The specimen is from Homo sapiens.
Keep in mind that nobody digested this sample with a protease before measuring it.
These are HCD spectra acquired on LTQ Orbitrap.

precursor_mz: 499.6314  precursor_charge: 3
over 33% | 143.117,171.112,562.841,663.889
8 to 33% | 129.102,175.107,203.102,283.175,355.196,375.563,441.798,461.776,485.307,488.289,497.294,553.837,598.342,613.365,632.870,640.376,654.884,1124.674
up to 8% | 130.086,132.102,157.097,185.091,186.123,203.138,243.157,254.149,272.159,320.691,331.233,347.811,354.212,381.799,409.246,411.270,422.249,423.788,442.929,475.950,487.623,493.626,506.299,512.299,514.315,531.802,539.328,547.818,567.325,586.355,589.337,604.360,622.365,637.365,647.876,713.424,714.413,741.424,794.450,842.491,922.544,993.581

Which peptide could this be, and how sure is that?
AVTTPGKKGATPGKAL (99%)

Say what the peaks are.
132.102: y1
143.117: a2
171.112: b2
175.107: internal-TT-CO
185.091: internal-TT-H2O
186.123: internal-GK
203.102: internal-TT
203.138: y2
243.157: y5++
254.149: b3-H2O
272.159: b3
283.175: internal-PGK
331.233: y3
354.212: internal-PGKA
355.196: b4-H2O
409.246: y13+++
411.270: internal-PGKK
442.929: y14+++
475.950: y15+++
485.307: y5
493.626: precursor-H2O+++
514.315: y11++
539.328: internal-PGKKGA
553.837: y12-H2O++
562.841: y12++
586.355: y6
604.360: y13-H2O++
613.365: y13++
637.365: b7-H2O
647.876: b14++
654.884: y14-H2O++
663.889: y14++
713.424: y15++
714.413: y8
1124.674: y12